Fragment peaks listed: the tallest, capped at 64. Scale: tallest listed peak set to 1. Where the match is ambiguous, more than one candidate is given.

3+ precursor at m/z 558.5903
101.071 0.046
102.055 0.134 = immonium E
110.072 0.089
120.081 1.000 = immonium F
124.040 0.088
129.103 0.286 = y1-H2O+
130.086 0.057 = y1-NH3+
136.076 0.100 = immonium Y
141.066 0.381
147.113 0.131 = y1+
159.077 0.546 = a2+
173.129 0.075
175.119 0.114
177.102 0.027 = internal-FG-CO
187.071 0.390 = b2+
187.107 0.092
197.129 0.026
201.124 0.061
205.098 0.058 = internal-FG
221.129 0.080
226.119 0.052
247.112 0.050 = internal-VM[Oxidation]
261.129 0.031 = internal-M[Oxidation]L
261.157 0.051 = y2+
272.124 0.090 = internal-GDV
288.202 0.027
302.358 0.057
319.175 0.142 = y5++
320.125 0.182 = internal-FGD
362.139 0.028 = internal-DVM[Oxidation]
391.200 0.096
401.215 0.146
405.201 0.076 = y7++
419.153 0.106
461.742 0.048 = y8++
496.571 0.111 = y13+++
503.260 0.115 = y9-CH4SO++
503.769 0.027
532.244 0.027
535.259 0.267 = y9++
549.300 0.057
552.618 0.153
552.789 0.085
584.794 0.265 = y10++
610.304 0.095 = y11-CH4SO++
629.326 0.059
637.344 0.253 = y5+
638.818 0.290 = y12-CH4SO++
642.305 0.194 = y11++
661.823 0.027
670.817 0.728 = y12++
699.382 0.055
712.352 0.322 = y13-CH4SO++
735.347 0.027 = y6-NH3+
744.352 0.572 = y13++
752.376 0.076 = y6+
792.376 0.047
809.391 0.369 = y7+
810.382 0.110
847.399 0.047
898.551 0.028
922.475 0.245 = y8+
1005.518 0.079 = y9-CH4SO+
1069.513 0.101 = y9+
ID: GEFGDVM[Oxidation]LGDYRGNK - 99%
Calculated mass: 1672.7515 Da
Precursor mass error: -1.5 ppm
Explained intensity: 77%
Cleavages seen: 11 of 14
Protein match: Tyrosine-protein kinase CSK (CSK, P41240)
Order taken from the database: G1-E2, Y11-G13

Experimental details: The sample was taken from Homo sapiens. Experimental condition: material: cultured breast cancer cells; fraction: 01. Protein digestion was performed with trypsin. The method of fragmentation was HCD.